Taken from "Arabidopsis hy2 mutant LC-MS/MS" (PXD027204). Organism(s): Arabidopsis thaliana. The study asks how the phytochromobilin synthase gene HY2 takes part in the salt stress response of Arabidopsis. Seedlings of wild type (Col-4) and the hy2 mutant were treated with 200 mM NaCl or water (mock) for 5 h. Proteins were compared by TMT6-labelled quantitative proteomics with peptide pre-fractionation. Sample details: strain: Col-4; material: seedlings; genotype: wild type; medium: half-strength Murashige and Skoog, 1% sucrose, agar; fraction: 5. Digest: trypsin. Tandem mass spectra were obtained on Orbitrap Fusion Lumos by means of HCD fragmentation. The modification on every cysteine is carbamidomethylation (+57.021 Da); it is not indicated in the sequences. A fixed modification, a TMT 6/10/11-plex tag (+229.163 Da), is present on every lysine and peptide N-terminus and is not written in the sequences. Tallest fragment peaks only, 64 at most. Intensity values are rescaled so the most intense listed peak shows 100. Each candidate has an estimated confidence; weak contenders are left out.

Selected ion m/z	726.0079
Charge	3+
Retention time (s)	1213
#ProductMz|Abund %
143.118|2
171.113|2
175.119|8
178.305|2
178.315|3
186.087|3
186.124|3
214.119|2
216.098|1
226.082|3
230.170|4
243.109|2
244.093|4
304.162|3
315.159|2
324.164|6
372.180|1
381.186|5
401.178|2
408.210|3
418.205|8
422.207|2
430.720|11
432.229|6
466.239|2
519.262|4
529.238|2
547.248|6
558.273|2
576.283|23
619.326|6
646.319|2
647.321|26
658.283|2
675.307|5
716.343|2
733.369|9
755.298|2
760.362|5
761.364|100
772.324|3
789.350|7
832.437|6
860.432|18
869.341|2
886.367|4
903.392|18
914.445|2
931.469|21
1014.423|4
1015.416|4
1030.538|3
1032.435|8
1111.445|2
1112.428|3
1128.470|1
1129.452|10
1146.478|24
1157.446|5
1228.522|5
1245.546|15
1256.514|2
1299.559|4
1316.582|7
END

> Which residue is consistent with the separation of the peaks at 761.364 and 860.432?
Delta = 99.068; match: valine (V) (residue mass 99.068).

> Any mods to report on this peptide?
Nope.

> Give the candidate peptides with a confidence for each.
SDSGANVAVNENNQENER
ID confidence: 0.99
Alternatives: none in contention

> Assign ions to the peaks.
761.364 is b6 | 647.321 is b5 | 1146.478 is y9 | 576.283 is b4 | 931.469 is b8 | 903.392 is y7 | 860.432 is b7 | 1245.546 is y10 | 1129.452 is y9-NH3 | 733.369 is a6 | 175.119 is y1 | 418.205 is y3 | 1032.435 is y8 | 789.350 is y6 | 1316.582 is y11 | 619.326 is a5 | 432.229 is b2 | 547.248 is y4 | 832.437 is a7 | 675.307 is y5 | 1228.522 is y10-NH3 | 1015.416 is y8-NH3 | 230.170 is whole tag | 1299.559 is y11-NH3 | 1014.423 is y8-H2O | 886.367 is y7-NH3 | 244.093 is internal NE | 519.262 is b3 | 304.162 is y2 | 186.124 is internal NV-CO | 226.082 is internal NE-H2O | 1030.538 is b9 | 772.324 is y6-NH3 | 186.087 is internal AN | 143.118 is internal VA-CO | 558.273 is b4-H2O | 658.283 is y5-NH3 | 401.178 is y3-NH3 | 214.119 is internal NV | 171.113 is internal VA | 914.445 is b8-NH3 | 243.109 is internal NQ | 529.238 is y4-H2O | 1128.470 is y9-H2O | 216.098 is internal SGA

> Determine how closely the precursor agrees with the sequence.
Compared with the calculated m/z (726.0070), the error amounts to +1.3 ppm.

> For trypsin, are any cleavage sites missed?
No.